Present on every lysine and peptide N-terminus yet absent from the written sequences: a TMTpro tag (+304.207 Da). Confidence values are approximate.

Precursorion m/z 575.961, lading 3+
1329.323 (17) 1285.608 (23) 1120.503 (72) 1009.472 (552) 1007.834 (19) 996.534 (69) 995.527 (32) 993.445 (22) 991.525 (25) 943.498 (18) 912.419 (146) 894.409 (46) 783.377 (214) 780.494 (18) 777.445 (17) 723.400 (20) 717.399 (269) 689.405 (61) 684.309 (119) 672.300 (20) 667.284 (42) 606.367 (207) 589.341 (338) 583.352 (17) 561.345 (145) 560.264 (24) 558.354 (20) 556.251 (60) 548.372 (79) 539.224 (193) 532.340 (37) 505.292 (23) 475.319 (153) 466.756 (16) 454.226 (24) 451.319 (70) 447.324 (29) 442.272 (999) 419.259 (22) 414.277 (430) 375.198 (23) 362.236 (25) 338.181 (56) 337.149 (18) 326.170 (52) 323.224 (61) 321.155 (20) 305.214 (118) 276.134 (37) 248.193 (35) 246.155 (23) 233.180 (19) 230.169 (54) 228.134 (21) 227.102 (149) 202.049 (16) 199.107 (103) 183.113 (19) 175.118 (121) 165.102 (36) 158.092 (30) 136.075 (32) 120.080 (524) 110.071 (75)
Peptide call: HFQPEVQW(+31.99)YR (probable, 90%)
Modifications: dioxidation on W8; Formula: C74[13C]7H113N19[15N]2O21; Monoisotopic mass: 1724.8595 Da; Share of listed intensity explained: 80%; Cleavages seen: 9 of 9; From protein: Myomesin-1 (Myom1, Q62234); Position in protein: 416-425; Order not fixed by the main ion series: none
Assigned peaks:
442.272 → b(1)+
1009.472 → y(7)+
120.080 → imm. F
414.277 → a(1)+
589.341 → b(2)+
717.399 → b(3)+
783.377 → y(5)+
539.224 → y(3)-NH3+
227.102 → internal PE
912.419 → y(6)+
561.345 → a(2)+
175.118 → y(1)+
684.309 → y(4)+
305.214 → whole tag
199.107 → internal PE-CO
110.071 → imm. H
1120.503 → y(8)-NH3+
689.405 → a(3)+
556.251 → y(3)+
338.181 → y(2)+
326.170 → internal PEV
894.409 → y(6)-H2O+
667.284 → y(4)-NH3+
276.134 → internal FQ
136.075 → imm. Y
158.092 → y(1)-NH3+
454.226 → internal QPEV
560.264 → y(8)-H2O++
228.134 → internal VQ
672.300 → internal PEVQW(+31.99)
321.155 → y(2)-NH3+
943.498 → b(5)+

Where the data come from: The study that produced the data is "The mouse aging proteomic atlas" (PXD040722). Source organism: Mus musculus. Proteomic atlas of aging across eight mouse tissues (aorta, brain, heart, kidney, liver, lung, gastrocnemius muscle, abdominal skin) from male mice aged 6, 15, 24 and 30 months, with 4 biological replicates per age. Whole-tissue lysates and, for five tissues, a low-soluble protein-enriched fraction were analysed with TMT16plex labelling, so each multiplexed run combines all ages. The sample: strain: C57BL/6J; genotype: wild type; mixed in run: ages 6, 15, 24 and 30 months. Peptides were generated by digestion with trypsin. The instrument used was Orbitrap Fusion Lumos.